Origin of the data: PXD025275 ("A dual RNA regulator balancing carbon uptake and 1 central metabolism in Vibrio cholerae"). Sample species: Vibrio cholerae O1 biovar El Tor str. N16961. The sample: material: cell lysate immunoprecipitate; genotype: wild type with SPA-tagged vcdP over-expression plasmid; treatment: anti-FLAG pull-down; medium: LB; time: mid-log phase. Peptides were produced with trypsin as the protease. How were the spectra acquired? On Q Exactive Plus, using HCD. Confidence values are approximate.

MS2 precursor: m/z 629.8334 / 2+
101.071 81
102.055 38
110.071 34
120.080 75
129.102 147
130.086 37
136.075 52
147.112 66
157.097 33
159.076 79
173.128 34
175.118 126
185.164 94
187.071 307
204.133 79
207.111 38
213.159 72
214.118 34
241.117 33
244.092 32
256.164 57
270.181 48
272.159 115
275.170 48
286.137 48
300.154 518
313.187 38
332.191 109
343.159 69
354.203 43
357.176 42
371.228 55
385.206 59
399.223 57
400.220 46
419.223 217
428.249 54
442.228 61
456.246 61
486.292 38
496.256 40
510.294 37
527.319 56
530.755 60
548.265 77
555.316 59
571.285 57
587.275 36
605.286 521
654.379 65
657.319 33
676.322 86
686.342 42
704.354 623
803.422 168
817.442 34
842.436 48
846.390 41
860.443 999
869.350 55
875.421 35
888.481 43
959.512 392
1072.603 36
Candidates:
#1 GEIVGVVGESGAGK: very high
Modifications: none
Monoisotopic mass: 1257.6565 Da
Error: -3.4 ppm
Bonds covered: 12 of 13
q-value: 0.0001
Source protein: Peptide ABC transporter, ATP-binding protein (VC_0170, Q9KVH6)
Location: 33-46
Neutral mass: 1257.652 Da
Order not fixed by the main ion series: G1-E2
Ion assignments: 102.055 -> E immonium, 129.102 -> y(1)-H2O, 130.086 -> y(1)-NH3, 147.112 -> y(1), 157.097 -> VG internal, 159.076 -> a(2), 185.164 -> IV-CO internal, 187.071 -> b(2), 204.133 -> y(2), 213.159 -> IV internal, 256.164 -> VGV internal, 270.181 -> IVG internal, 272.159 -> a(3), 275.170 -> y(3), 286.137 -> VGE internal, 300.154 -> b(3), 313.187 -> GVVG internal, 332.191 -> y(4), 371.228 -> a(4), 385.206 -> VVGE internal, 399.223 -> b(4), 419.223 -> y(5), 428.249 -> a(5), 456.246 -> b(5), 527.319 -> a(6), 548.265 -> y(6), 555.316 -> b(6), 587.275 -> y(7)-H2O, 605.286 -> y(7), 654.379 -> b(7), 686.342 -> y(8)-H2O, 704.354 -> y(8), 803.422 -> y(9), 842.436 -> y(10)-H2O, 860.443 -> y(10), 959.512 -> y(11), 1072.603 -> y(12)